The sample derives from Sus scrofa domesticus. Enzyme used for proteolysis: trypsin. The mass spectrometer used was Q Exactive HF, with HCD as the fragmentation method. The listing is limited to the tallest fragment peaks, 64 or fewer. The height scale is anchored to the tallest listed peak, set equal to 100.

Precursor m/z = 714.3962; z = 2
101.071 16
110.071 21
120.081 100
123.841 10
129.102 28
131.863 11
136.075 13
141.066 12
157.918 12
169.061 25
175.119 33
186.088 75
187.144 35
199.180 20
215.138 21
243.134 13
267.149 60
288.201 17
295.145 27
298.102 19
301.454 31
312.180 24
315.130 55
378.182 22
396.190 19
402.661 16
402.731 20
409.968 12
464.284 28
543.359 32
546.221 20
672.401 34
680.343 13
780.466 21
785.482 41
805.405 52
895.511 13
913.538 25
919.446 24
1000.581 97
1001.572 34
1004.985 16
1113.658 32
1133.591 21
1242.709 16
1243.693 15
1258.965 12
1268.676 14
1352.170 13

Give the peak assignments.
y1	175.119
y2	288.201
y5	543.359
y6	672.401
y7	785.482
y8	913.538
y9	1000.581
y10	1113.658
y11	1242.709
b2	186.088
b3	315.130
b2-NH3	169.061
b3-NH3	298.102
Imm-Q	101.071

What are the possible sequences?
  GQELSQLEAAILR (0.99)

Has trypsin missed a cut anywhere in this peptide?
None.